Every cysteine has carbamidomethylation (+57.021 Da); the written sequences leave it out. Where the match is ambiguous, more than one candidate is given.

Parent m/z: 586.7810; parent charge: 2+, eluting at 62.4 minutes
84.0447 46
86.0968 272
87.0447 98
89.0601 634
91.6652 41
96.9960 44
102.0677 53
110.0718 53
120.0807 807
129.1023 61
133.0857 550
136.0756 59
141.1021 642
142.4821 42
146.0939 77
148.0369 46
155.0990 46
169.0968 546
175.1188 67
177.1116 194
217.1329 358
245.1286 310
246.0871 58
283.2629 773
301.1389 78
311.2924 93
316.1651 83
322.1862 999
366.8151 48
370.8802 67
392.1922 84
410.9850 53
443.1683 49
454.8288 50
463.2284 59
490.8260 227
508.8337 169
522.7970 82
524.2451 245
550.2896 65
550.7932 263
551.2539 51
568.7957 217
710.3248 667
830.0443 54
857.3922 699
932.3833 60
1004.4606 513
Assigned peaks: y2 (322.1862) | F immonium (120.0807) | y6 (857.3922) | y5 (710.3248) | a2 (141.1021) | b2 (169.0968) | y7 (1004.4606) | int(PF-CO) (217.1329) | int(PF) (245.1286) | y4 (524.2451) | b3 (316.1651) | y1 (175.1188) | b4 (463.2284)
Proposed peptides:
  APFFWSDFR - 99%
Formula: C59H73N13O13; Monoisotopic mass: 1171.5451 Da; Explained intensity: 55%; Species: Mus musculus; Precursor neutral mass: 1171.547 Da; Stretches of unproven order: A1-P2, S6-D7

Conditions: Species: Mus musculus. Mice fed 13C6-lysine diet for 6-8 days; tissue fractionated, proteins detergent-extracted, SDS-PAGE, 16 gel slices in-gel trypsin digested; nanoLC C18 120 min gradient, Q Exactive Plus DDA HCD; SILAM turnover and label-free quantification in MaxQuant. Digestion enzyme: trypsin. Precursors were fragmented using HCD.